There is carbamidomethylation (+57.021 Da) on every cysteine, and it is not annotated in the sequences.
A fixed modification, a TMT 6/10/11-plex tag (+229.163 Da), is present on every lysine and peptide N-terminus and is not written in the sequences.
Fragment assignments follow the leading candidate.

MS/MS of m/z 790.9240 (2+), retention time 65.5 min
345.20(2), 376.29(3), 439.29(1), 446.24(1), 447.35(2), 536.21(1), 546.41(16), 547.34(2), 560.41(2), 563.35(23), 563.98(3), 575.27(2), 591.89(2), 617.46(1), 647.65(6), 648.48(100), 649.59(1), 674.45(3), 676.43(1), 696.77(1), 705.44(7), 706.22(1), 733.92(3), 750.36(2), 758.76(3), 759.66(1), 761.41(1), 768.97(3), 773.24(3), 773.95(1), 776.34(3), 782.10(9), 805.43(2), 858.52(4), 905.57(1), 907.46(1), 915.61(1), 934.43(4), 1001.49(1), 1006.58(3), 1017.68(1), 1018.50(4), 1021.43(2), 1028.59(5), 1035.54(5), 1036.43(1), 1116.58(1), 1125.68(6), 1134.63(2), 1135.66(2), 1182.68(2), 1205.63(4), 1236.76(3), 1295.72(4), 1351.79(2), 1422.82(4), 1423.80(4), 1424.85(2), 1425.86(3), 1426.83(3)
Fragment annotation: 376.29 is y1 | 447.35 is y2 | 560.41 is y3 | 575.27 is b3 | 647.65 is y4 | 648.48 is a4 | 782.10 is precursor-H2O++ | 805.43 is b5 | 934.43 is b6 | 1006.58 is y7 | 1021.43 is b7 | 1205.63 is b9 | 1236.76 is y9
Peptide: N(+0.98)TETEESLAK [secure]
Mods: deamidation on N1
Elemental formula: C61[13C]8H115N13[15N]2O26
Theoretical neutral mass: 1579.8347 Da
Share of listed intensity explained: 49%
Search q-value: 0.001
Source protein: Guanylate kinase (Guk1, Q64520)
Residues: 138-147

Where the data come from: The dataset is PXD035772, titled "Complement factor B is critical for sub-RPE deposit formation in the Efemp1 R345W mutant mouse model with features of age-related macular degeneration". The analysed material came from Mus musculus. Proteins were cut into peptides with trypsin. Mass spectrometer Orbitrap Fusion Lumos, fragmentation CID. The fragment scans are low resolution (about ±0.5 m/z).